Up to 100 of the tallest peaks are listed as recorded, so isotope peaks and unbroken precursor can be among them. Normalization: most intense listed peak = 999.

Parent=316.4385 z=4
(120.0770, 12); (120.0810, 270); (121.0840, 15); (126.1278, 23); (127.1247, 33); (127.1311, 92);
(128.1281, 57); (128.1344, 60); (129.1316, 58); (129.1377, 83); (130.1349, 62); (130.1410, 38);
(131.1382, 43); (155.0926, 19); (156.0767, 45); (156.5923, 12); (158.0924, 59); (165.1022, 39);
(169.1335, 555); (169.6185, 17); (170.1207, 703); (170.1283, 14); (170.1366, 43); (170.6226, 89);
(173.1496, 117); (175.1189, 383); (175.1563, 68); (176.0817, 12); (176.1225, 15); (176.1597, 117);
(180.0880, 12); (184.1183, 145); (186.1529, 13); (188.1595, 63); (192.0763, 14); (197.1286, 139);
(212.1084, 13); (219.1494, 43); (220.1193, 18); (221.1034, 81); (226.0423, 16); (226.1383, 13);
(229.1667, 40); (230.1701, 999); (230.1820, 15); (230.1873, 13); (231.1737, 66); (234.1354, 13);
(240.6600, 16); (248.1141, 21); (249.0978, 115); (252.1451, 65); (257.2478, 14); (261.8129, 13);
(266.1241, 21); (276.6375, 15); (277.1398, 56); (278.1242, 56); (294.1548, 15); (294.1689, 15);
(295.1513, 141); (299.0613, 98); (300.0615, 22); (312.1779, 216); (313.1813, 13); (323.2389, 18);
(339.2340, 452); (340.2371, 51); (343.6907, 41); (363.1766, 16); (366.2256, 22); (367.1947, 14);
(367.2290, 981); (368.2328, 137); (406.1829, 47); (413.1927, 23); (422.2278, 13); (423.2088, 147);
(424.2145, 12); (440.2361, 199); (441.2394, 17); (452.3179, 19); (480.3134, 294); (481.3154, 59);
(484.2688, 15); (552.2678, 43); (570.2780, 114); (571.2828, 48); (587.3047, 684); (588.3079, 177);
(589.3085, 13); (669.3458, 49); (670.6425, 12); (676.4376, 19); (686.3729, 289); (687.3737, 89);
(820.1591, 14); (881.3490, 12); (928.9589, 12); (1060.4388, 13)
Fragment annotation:
- Imm-F, 120.08
- Imm-F 13C, 121.08
- tag reporter, 126.13
- tag reporter, 127.12
- tag reporter, 127.13
- tag reporter, 128.13
- tag reporter, 128.13
- tag reporter, 129.13
- tag reporter, 129.14
- tag reporter, 130.13
- tag reporter, 130.14
- tag reporter, 131.14
- y2(2+), 156.59
- y1-NH3, 158.09
- int. PV-CO, 169.13
- y1, 175.12
- y1 13C, 176.12
- b1(2+), 184.12
- int. PV, 197.13
- y3-NH3(2+), 212.11
- intact tag, 230.17
- intact tag 13C, 231.17
- b2(2+), 240.66
- y6(3+), 261.81
- int. QH, 266.12
- y4(2+), 294.15
- y2-H2O, 294.17
- y2-NH3, 295.15
- y2, 312.18
- y2 13C, 313.18
- a1, 339.23
- a1 13C, 340.24
- y5(2+), 343.69
- b1, 367.23
- b1 13C, 368.23
- int. FQH, 413.19
- y3-H2O, 422.23
- y3-NH3, 423.21
- y3-NH3 13C, 424.21
- y3, 440.24
- y3 13C, 441.24
- a2, 452.32
- b2, 480.31
- b2 13C, 481.32
- y4-NH3, 570.28
- y4-NH3 13C, 571.28
- y4, 587.30
- y4 13C, 588.31
- y4 13C2, 589.31
- y5-NH3, 669.35
- b4, 676.44
- y5, 686.37
- y5 13C, 687.37
Best match: [TMT6plex]-HLPVFQHR (confident, 99%)
Molecular formula: C56[13C]4H92N17[15N]O12 | Theoretical neutral mass: 1261.7247 Da | Precursor mass error: +0.2 ppm | Intensity explained: 76% | Cleavages seen: 7 of 7 | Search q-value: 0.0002 | Source protein: Deaminated glutathione amidase (NIT1, Q86X76) | Residues: 307-314 | Species: Homo sapiens | Measured neutral mass: 1261.725 Da | Order not fixed by the main ion series: none

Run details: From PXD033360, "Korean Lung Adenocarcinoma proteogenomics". Biological source: Homo sapiens. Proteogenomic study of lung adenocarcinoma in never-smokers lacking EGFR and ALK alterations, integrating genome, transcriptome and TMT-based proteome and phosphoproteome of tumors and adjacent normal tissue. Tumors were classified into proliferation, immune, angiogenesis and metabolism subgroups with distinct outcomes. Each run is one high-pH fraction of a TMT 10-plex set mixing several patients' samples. Sample details: material: lung tissue; clinical group: never-smoker lung adenocarcinoma without EGFR or ALK alteration; extract: tryptic peptides, high-pH reversed-phase fraction, global proteome; fraction: 16. Enzyme used for proteolysis: trypsin. Peptides were fragmented with HCD and the spectra were recorded on Q Exactive.